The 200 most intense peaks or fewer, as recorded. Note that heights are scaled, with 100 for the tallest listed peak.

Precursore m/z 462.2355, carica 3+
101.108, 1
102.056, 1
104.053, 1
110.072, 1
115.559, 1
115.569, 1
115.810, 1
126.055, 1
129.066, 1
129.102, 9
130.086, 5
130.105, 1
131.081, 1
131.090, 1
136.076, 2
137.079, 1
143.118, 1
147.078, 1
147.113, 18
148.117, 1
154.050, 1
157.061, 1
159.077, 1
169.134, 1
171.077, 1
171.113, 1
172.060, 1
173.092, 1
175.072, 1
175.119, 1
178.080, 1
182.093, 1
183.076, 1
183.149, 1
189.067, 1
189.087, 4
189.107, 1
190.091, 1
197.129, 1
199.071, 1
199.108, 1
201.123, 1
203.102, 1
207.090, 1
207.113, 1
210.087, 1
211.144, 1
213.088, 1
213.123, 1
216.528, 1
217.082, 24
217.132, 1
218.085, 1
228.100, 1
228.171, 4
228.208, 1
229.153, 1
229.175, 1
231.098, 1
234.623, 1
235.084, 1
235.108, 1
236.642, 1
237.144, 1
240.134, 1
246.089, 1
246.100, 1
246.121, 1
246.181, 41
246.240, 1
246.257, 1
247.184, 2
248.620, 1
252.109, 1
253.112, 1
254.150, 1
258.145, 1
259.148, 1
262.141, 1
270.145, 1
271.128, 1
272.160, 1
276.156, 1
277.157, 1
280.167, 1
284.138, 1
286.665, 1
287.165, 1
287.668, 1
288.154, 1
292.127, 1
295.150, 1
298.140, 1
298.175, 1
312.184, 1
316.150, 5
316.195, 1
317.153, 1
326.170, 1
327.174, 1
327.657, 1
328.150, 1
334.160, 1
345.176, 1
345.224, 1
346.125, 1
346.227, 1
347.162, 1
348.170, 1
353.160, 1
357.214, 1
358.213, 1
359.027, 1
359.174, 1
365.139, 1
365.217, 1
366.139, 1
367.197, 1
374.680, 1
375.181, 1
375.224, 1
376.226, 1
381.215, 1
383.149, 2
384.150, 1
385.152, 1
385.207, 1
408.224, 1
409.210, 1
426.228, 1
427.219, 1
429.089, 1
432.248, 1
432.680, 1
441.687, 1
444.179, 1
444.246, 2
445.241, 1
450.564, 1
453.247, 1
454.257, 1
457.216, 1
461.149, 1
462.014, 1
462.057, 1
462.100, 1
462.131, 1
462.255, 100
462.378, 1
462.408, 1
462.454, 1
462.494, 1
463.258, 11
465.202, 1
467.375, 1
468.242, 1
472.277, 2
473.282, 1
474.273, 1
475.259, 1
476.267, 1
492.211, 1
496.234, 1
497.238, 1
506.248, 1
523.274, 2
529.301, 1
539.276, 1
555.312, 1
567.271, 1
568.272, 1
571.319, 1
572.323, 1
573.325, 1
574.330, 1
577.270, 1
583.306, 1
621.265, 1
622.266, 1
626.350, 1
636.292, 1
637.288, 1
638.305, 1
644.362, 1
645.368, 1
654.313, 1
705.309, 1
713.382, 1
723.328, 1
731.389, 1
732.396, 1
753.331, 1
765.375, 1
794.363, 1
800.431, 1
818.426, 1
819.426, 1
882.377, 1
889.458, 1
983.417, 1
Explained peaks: 101.11 imm(K), 102.06 imm(E), 104.05 imm(M), 110.07 imm(H), 129.10 y1-H2O, 130.09 y1-NH3, 130.11 y1-H2O iso1, 131.09 y1-NH3 iso1, 147.11 y1, 148.12 y1 iso1, 235.08 b2-NH3, 236.64 y4++, 237.14 y4++ iso1, 248.62 b4++, 252.11 b2, 253.11 b2 iso1, 254.15 int(IAS-H2O), 258.15 y2-H2O, 259.15 y2-H2O iso1, 270.15 int(ATP), 272.16 int(IAS), 276.16 y2, 277.16 y2 iso1, 280.17 int(TPV-H2O), 284.14 b5++, 287.17 y5++, 287.67 y5++ iso1, 298.18 int(TPV), 326.17 int(PVE), 327.17 int(PVE) iso1, 327.66 b6++, 357.21 y3-H2O, 359.17 int(NMI), 365.14 b3-H2O, 375.22 y3, 376.23 y3 iso1, 383.15 b3, 384.15 b3 iso1, 385.15 b3 iso2, 427.22 int(TPVE), 457.22 b9++, 468.24 a4, 472.28 y4, 473.28 y4 iso1, 496.23 b4, 497.24 b4 iso1, 539.28 a5, 555.31 y5-H2O, 567.27 b5, 568.27 b5 iso1, 573.33 y5, 574.33 y5 iso1, 626.35 y6-H2O, 636.29 b6-H2O, 644.36 y6, 645.37 y6 iso1, 713.38 y7-H2O, 723.33 b7-H2O, 731.39 y7, 732.40 y7 iso1, 794.36 b8-H2O, 818.43 y8, 819.43 y8 iso1, 889.46 y9
Best hit: HNMIASSATPVEK (99%)
Error: +2.2 ppm | Share of listed intensity explained: 19% | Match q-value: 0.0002 | Protein: Uncharacterized protein (PBR_2486, D8DZC6) | Protein positions: 467-479 | Observed mass: 1383.685 Da
Likely also present: AYGITEDDPNHR (3+), giving 175.12 y1, 235.11 b2, 292.13 b3, 523.27 y4, 638.31 y5, 753.33 y6, 983.42 y8

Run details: The sample derives from Segatella baroniae B14. Recorded for this sample: strain: B14; material: cells; medium: M2-B. Protein digestion was performed with trypsin. Instrument and fragmentation method: Q Exactive HF, HCD.